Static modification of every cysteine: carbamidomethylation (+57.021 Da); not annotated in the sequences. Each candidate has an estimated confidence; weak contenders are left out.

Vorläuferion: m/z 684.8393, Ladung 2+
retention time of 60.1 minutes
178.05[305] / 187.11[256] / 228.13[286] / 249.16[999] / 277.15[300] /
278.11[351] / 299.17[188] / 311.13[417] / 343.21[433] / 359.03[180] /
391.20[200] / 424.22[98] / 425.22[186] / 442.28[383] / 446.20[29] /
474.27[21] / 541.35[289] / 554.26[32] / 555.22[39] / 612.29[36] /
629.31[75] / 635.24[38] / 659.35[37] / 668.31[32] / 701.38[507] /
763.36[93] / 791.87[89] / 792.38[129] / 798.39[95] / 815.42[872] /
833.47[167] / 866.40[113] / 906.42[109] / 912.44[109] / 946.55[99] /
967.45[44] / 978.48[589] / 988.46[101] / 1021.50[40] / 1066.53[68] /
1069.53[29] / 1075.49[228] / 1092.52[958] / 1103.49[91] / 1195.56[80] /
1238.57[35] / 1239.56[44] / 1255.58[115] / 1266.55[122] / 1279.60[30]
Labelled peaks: 187.11 y2 +PA; 343.21 y3 +R; 442.28 y4 +V; 541.35 y5 +V; 701.38 y6 +C; 815.42 y7 +N; 978.48 y8 +Y; 1092.52 y9 +N; 1255.58 y10 +Y; 277.15 b2 +LY; 391.20 b3 +N; 554.26 b4 +Y; 668.31 b5 +N; 798.39 y7-NH3; 1075.49 y9-NH3; 1238.57 y10-NH3; 249.16 a2; 278.11 YN internal; 555.22 YNYN internal
Candidate: LYNYNCVVRPA (99%)
Elemental formula: C61H93N17O17S
Theoretical neutral mass: 1367.6656 Da
Bonds covered: 9 of 10
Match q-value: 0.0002
Protein: Fetuin B (fetub, A0A1S3KK24)
Organism: Salmo salar
Observed mass: 1367.664 Da
Cleavage: one end was not made by the enzyme
Order taken from the database: P10-A11

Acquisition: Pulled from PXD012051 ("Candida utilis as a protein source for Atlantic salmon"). Origin (species): Salmo salar. Sample details: material: blood plasma. The digestion used trypsin. The data come from Q Exactive.